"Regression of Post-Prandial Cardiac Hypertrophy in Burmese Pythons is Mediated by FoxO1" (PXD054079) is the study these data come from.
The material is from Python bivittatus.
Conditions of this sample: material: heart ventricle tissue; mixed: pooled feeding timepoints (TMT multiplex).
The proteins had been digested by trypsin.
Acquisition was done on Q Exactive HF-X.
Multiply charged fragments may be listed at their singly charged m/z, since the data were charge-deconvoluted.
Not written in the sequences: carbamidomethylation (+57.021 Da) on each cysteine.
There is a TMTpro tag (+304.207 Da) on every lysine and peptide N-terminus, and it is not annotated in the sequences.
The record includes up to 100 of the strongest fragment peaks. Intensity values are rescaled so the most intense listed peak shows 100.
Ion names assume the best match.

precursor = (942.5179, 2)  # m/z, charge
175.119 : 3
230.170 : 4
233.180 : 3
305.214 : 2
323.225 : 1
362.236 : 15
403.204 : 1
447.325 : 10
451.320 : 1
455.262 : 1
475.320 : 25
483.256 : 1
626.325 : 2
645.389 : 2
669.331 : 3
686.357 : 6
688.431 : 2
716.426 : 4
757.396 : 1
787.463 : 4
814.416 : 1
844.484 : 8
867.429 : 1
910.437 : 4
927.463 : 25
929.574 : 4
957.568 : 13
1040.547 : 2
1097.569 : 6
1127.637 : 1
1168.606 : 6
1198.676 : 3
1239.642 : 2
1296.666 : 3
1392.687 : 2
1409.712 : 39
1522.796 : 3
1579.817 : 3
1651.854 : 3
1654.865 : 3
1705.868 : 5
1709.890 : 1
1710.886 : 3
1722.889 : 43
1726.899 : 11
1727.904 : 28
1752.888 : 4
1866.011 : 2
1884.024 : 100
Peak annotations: 175.119 y1 +R, 403.204 y4 +GGN, 686.357 y7 +P[Oxidation]GL, 757.396 y8 +A, 814.416 y9 +G, 927.463 y10 +P[Oxidation], 1040.547 y11 +I, 1097.569 y12 +G, 1168.606 y13 +A, 1239.642 y14 +A, 1296.666 y15 +G, 1409.712 y16 +P[Oxidation], 1522.796 y17 +L, 362.236 b1 +G, 475.320 b2 +L, 645.389 b4 +P[Oxidation]G, 716.426 b5 +A, 787.463 b6 +A, 844.484 b7 +G, 957.568 b8 +I, 1127.637 b10 +P[Oxidation]G, 1198.676 b11 +A, 669.331 y7-NH3, 910.437 y10-NH3, 1392.687 y16-NH3, 447.325 a2, 688.431 a5, 929.574 a8, 1884.024 p, 483.256 internal P[Oxidation]GAAGI, 305.214 tag ion
First choice: GLP[Oxidation]GAAGIP[Oxidation]GAP[Oxidation]GLGGNR
Confidence: 75%
Not ruled out: nothing close
Precursor neutral mass: 1883.021 Da